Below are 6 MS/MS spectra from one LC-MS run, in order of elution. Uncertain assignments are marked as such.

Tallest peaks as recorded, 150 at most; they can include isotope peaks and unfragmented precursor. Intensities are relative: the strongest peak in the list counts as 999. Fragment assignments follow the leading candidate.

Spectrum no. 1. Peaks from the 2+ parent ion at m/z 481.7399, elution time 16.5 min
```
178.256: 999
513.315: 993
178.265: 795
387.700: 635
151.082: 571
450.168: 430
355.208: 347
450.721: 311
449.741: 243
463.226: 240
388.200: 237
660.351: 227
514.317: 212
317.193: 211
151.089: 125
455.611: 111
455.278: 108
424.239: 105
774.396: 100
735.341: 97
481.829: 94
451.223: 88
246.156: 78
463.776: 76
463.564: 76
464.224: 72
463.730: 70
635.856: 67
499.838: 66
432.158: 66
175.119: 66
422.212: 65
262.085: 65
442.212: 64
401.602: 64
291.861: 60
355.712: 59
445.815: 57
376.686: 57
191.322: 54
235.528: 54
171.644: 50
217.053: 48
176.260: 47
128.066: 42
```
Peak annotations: 175.12 y1, 246.16 y2, 317.19 y3, 387.70 y7^2+, 388.20 y7^2+ iso1, 422.21 y8-18^2+, 432.16 b4-18, 449.74 p-64^2+, 450.17 b4, 513.32 y5, 514.32 y5 iso1, 660.35 y6, 774.40 y7
Candidates, best first:
1. TSNM(ox)PVAAR	secure
Modifications: oxidation on M4; Chemical formula: C38H67N13O14S; Calculated mass: 961.4651 Da; Taxon: Homo sapiens; Measured neutral mass: 961.465 Da; Order not shown by the fragments: T1-S2, P5-V6

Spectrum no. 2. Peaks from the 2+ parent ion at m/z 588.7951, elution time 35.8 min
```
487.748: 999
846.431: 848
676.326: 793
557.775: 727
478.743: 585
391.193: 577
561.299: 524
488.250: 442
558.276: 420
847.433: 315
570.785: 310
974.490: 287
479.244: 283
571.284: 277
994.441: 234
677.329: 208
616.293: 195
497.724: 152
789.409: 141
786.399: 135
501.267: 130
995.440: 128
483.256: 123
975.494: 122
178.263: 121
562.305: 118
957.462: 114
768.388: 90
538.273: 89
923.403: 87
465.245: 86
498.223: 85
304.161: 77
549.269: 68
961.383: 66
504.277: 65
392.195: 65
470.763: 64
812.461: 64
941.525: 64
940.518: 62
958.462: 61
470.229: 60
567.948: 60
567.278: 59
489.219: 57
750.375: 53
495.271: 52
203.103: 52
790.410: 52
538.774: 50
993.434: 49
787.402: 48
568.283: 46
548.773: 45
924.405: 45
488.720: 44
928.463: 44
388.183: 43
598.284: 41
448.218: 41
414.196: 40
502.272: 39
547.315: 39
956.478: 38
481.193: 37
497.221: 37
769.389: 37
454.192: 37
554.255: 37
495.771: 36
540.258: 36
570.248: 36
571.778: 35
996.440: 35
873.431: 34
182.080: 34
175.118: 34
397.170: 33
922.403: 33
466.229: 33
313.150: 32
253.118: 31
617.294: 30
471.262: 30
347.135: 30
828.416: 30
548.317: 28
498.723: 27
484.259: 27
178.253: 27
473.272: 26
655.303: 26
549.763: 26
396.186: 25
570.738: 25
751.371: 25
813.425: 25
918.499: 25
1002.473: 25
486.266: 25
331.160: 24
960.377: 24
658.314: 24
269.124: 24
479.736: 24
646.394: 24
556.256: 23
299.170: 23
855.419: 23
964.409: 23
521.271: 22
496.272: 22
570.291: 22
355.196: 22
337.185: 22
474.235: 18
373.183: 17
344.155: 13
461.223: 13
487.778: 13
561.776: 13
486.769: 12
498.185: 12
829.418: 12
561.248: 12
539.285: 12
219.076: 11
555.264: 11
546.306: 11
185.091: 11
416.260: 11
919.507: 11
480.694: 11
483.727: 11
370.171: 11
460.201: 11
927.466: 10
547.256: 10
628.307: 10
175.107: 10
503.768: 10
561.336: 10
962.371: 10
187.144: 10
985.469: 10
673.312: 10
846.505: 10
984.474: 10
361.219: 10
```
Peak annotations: 175.11 a2, 175.12 y1, 185.09 b2-18, 203.10 b2, 299.17 int QGL, 304.16 y2, 313.15 b3-18, 331.16 b3, 370.17 b4-18, 373.18 y3-18, 388.18 b4, 391.19 y3, 392.20 y3 iso1, 414.20 int QGLD, 473.27 a5, 478.74 y9-18^2+, 479.24 y9-18^2+ iso1, 483.26 b5-18, 484.26 b5-18 iso1, 486.27 y4-18, 487.75 y9^2+, 488.25 y9^2+ iso1, 501.27 b5, 502.27 b5 iso1, 504.28 y4, 538.27 y10^2+, 538.77 y10^2+ iso1, 561.30 y5, 562.31 y5 iso1, 598.28 b6-18, 616.29 b6, 617.29 b6 iso1, 655.30 b7-18, 658.31 y6-18, 673.31 b7, 676.33 y6, 677.33 y6 iso1, 768.39 b8-18, 769.39 b8-18 iso1, 786.40 b8, 787.40 b8 iso1, 789.41 y7, 790.41 y7 iso1, 828.42 y8-18, 829.42 y8-18 iso1, 846.43 y8, 847.43 y8 iso1, 855.42 b9-18, 873.43 b9, 956.48 y9-18, 957.46 y9-17, 958.46 y9-17 iso1, 974.49 y9, 975.49 y9 iso1, 1002.47 b10
Candidates, best first:
1. TTQGLDGLSER	secure
Modifications: none; Chemical formula: C47H81N15O20; Calculated mass: 1175.5782 Da; Measured neutral mass: 1175.576 Da; Order not shown by the fragments: none

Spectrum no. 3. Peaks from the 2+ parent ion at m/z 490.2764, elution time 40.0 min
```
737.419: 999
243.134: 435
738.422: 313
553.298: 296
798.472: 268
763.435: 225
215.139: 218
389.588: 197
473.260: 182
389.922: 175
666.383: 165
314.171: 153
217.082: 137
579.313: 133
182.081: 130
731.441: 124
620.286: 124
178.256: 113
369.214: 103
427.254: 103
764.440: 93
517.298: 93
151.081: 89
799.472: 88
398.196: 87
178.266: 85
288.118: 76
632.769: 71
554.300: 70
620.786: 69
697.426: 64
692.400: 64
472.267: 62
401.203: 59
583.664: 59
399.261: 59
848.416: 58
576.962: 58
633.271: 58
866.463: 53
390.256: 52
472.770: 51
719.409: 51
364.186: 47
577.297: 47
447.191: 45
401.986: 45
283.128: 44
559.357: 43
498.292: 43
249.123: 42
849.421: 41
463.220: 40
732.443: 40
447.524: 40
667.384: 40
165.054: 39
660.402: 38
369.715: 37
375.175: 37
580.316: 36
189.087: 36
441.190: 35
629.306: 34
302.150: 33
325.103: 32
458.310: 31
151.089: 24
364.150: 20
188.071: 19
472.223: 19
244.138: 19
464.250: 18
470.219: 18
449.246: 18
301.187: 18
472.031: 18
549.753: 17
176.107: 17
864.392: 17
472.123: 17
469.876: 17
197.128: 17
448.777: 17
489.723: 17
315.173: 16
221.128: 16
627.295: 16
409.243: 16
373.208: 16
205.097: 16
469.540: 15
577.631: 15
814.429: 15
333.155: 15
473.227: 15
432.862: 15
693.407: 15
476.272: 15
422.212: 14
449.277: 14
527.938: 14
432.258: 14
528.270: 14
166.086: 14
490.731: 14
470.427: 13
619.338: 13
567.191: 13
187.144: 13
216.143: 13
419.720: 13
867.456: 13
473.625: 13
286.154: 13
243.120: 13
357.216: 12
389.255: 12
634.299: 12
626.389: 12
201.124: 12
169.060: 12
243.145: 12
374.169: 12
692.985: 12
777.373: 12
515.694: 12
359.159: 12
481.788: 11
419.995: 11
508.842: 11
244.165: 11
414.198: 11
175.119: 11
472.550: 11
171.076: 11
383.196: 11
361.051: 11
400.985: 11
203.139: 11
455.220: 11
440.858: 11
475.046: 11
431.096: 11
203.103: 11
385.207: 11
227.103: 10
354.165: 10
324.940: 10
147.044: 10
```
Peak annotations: 182.08 y1, 215.14 a2, 216.14 a2 iso1, 243.13 b2, 244.14 b2 iso1, 283.13 y2, 301.19 int KAT, 314.17 b3, 315.17 b3 iso1, 354.17 y3, 369.21 y7^2+, 369.72 y7^2+ iso1, 385.21 int EALA, 399.26 a4, 409.24 b4-18, 427.25 b4, 464.25 y4-18, 498.29 b5, 553.30 y5, 554.30 y5 iso1, 626.39 b6, 666.38 y6, 667.38 y6 iso1, 697.43 b7, 719.41 y7-18, 737.42 y7, 738.42 y7 iso1, 798.47 b8, 799.47 b8 iso1, 866.46 y8
Candidates, best first:
1. IEALAKATY	favoured
2. LEALAKATY	outside chance
These differ only by I and L, which have the same mass.
Measured neutral mass: 978.538 Da

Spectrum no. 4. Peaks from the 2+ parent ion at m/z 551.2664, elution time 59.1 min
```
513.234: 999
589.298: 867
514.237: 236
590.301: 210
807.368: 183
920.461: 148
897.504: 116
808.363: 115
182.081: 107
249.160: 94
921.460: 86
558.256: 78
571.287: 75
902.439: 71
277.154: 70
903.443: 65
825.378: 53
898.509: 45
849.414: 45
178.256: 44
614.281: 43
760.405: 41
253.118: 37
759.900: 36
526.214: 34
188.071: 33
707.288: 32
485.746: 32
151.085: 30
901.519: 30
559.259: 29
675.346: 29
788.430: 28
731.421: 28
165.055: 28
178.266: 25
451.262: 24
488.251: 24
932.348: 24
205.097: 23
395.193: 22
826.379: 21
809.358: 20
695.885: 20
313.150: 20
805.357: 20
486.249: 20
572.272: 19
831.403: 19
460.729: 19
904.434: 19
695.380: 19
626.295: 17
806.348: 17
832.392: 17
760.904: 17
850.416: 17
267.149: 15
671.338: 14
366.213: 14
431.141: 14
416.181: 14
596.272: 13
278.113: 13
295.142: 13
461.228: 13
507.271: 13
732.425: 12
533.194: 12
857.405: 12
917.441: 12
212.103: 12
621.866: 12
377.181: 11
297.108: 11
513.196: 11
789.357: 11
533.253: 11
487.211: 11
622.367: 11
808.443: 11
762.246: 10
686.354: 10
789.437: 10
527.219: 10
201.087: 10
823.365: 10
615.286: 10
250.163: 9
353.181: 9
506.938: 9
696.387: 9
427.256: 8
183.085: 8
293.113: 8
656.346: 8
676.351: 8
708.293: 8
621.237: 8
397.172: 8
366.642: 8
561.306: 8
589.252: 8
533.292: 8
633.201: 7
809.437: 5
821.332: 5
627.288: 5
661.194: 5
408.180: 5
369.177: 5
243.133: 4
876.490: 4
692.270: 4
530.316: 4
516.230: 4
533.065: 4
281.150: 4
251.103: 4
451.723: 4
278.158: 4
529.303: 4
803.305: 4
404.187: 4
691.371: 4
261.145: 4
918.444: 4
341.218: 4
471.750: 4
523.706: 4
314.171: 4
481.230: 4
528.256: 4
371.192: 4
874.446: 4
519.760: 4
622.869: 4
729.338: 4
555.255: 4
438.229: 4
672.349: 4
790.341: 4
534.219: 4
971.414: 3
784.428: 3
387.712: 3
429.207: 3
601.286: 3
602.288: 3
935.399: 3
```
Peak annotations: 182.08 y1, 183.09 y1 iso1, 212.10 int PN, 249.16 a2, 250.16 a2 iso1, 253.12 y2, 277.15 b2, 278.16 b2 iso1, 295.14 int PNT-18, 313.15 int PNT, 416.18 y3, 488.25 b4, 513.23 y4, 514.24 y4 iso1, 561.31 a5, 571.29 b5-18, 572.27 b5-17, 589.30 b5, 590.30 b5 iso1, 596.27 y5-18, 614.28 y5, 615.29 y5 iso1, 686.35 b6, 807.37 y7-18, 825.38 y7, 826.38 y7 iso1, 831.40 b7-18, 832.39 b7-17, 849.41 b7, 850.42 b7 iso1, 902.44 b8-18, 903.44 b8-18 iso1, 971.41 y8-17
Candidates, best first:
1. LYPNTPYAY	secure
Modifications: none; Chemical formula: C54H72N10O15; Calculated mass: 1100.5179 Da; Taxon: Homo sapiens; Measured neutral mass: 1100.518 Da; Order not shown by the fragments: L1-Y2, P3-N4

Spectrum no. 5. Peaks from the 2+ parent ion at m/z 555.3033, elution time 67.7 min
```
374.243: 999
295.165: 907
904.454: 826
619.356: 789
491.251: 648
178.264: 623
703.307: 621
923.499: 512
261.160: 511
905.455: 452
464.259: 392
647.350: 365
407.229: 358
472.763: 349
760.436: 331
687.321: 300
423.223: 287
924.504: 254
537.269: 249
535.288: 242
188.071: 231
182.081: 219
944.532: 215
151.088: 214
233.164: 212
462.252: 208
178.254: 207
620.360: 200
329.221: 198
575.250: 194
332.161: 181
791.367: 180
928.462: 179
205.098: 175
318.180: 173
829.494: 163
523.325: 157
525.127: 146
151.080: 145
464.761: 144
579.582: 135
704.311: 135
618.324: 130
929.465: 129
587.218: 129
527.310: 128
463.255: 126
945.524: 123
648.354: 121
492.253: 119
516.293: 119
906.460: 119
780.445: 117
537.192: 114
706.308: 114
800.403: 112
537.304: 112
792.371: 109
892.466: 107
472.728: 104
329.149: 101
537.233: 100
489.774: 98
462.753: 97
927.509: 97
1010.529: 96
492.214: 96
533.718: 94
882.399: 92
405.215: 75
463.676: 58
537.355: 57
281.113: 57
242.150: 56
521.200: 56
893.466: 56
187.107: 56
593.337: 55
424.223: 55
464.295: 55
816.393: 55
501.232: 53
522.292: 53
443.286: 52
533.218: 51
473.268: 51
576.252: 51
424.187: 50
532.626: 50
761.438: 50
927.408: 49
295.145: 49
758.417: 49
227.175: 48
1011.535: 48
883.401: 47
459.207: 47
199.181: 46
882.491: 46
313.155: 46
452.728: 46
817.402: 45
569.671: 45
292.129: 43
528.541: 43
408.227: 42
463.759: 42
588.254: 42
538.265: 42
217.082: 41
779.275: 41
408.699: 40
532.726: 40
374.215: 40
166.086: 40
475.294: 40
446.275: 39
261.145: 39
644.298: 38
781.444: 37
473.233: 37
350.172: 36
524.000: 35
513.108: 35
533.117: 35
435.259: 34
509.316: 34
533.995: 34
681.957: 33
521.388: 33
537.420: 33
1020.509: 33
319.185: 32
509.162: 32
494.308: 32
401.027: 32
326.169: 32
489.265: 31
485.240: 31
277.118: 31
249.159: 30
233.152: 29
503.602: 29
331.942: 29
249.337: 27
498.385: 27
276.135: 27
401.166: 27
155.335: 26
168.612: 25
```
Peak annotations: 166.09 y1, 187.11 b2, 281.11 y2, 326.17 int PLD, 332.16 b3-18, 350.17 b3, 462.25 y7^2+, 462.75 y7^2+ iso1, 472.76 b8^2+, 473.27 b8^2+ iso1, 491.25 y4, 492.25 y4 iso1, 619.36 b5, 620.36 b5 iso1, 647.35 y5, 648.35 y5 iso1, 760.44 y6, 761.44 y6 iso1, 829.49 b7, 923.50 y7, 924.50 y7 iso1, 1010.53 y8, 1011.54 y8 iso1
Candidates, best first:
1. VSYLRPLDF	secure
Modifications: none; Chemical formula: C53H80N12O14; Calculated mass: 1108.5917 Da; Taxon: Homo sapiens; Measured neutral mass: 1108.592 Da; Order not shown by the fragments: P6-L7

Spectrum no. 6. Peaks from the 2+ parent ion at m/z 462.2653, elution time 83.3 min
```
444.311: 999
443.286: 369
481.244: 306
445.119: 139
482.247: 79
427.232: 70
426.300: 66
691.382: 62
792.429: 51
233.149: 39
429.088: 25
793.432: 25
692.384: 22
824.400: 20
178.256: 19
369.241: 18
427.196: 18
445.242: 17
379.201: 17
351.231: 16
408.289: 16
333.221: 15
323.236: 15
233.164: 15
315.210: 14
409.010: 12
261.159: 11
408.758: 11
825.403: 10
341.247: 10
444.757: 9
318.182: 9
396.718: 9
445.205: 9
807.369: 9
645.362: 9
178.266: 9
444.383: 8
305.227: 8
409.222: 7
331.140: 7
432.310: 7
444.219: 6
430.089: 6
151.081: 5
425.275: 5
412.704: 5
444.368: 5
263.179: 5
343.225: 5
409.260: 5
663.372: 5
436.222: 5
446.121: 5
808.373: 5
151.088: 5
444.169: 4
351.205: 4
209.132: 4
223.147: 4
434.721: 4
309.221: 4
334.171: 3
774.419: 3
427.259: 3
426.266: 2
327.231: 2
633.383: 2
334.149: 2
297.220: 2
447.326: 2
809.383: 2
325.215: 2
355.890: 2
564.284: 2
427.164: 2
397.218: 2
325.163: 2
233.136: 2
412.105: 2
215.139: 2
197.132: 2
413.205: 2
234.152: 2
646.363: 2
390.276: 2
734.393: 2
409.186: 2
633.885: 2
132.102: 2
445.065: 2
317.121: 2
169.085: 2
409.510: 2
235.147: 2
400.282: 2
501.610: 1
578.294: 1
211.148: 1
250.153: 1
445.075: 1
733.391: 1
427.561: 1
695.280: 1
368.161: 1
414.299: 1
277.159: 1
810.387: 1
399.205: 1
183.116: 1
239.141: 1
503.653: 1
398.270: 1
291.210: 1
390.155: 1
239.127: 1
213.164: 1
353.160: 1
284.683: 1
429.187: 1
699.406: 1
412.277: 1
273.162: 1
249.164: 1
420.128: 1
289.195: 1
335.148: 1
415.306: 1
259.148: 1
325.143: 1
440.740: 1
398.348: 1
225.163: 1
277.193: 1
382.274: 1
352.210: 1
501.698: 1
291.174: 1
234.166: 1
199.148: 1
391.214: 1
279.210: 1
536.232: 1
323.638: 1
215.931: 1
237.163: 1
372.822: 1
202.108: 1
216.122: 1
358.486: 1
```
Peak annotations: 132.10 y1, 215.14 y2-18, 233.15 y2, 233.16 a2, 234.15 y2 iso1, 234.17 a2 iso1, 261.16 b2, 318.18 b3, 425.28 y4-18, 443.29 y4, 481.24 b4, 482.25 b4 iso1, 578.29 b5, 645.36 y6-18, 646.36 y6-18 iso1, 663.37 y6, 691.38 b6, 692.38 b6 iso1, 774.42 b7-18, 792.43 b7, 793.43 b7 iso1
Candidates, best first:
1. FIGYPITL	favoured
2. FLGYPITL	outside chance
These differ only by I and L, which have the same mass.
Measured neutral mass: 922.516 Da

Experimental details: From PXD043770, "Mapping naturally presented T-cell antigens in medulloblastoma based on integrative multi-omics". Source species: Homo sapiens. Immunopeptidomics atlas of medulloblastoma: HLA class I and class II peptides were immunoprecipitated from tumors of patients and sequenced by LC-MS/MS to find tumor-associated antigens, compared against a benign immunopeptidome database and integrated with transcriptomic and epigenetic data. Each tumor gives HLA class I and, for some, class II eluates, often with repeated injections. A protease was not used on the sample before the peptides were measured. Tandem mass spectra were obtained on Orbitrap Fusion Lumos by means of CID fragmentation.